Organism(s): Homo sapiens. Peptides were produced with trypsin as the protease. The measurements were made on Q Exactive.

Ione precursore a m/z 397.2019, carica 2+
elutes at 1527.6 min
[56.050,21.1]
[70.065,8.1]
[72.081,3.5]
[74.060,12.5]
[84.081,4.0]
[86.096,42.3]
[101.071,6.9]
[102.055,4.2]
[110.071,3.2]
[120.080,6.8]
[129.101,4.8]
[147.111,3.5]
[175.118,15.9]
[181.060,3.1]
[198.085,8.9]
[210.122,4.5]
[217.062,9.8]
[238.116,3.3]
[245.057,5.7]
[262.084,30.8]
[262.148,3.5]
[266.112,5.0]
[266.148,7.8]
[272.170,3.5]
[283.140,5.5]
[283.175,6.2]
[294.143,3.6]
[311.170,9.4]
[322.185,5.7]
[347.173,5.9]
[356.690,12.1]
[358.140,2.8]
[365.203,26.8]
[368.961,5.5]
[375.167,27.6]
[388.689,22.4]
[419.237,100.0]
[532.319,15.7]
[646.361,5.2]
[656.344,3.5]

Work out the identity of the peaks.
175.118 → y1 +R
272.170 → y2 +P
419.237 → y3 +F
646.361 → y6 +GAV
375.167 → b4
311.170 → b4-CH4SO
347.173 → a4
365.203 → p-CH4SO++
388.689 → p-NH3++
70.065 → imm P
72.081 → imm V
120.080 → imm F

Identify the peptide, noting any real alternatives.
M(+15.99)GAVFPR
P(correct): 0.90

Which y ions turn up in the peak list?
y1, y2, y3 and y6.

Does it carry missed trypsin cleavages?
No, none.